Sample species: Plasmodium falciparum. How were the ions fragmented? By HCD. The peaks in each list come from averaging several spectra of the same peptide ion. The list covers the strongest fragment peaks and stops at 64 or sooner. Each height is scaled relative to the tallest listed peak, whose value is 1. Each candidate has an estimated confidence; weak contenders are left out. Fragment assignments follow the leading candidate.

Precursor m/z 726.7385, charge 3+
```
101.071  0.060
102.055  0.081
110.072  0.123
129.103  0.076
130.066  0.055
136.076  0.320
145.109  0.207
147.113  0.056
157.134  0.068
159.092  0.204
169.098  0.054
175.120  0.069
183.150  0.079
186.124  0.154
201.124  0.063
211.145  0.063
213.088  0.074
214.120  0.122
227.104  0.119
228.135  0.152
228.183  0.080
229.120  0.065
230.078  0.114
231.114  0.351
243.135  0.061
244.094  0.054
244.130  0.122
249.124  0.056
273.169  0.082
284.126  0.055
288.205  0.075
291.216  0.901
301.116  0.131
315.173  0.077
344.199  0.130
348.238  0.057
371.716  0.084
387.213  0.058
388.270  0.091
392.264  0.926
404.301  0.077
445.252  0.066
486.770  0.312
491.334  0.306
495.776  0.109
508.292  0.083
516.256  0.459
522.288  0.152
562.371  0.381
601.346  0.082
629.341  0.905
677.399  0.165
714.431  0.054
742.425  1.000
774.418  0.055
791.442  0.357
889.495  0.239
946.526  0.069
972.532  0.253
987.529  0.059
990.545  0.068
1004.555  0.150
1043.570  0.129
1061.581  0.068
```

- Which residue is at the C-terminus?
  Lysine, symbol K.

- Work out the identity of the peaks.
  immonium Q 101.071 | immonium E 102.055 | cleaved tag 145.109 | int. NV-CO 186.124 | int. VT 201.124 | int. NV 214.120 | int. IN 228.135 | int. ND 230.078 | int. FT-H2O 231.114 | int. EL 243.135 | int. NE 244.094 | int. FT 249.124 | b1 273.169 | y1 291.216 | int. NDA 301.116 | b2 387.213 | y2 392.264 | y3 491.334 | b3 516.256 | y4 562.371 | a4 601.346 | b4 629.341 | y5 677.399 | a5 714.431 | b5 742.425 | y6-NH3 774.418 | y6 791.442 | b6 889.495 | b7-H2O 972.532 | y8-NH3 987.529 | b7 990.545 | y8 1004.555 | b8-H2O 1043.570 | b8 1061.581

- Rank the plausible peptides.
  [+144.1021]-QNELLFTAINVNDAVTK[+144.1021] (prob. 0.99)

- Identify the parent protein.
  Adenosylhomocysteinase (PFE1050w, P50250), residues 214 to 230.

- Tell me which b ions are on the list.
  b1, b2, b3, b4, b5, b6, b7 and b8.

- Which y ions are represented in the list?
  y1, y2, y3, y4, y5, y6 and y8.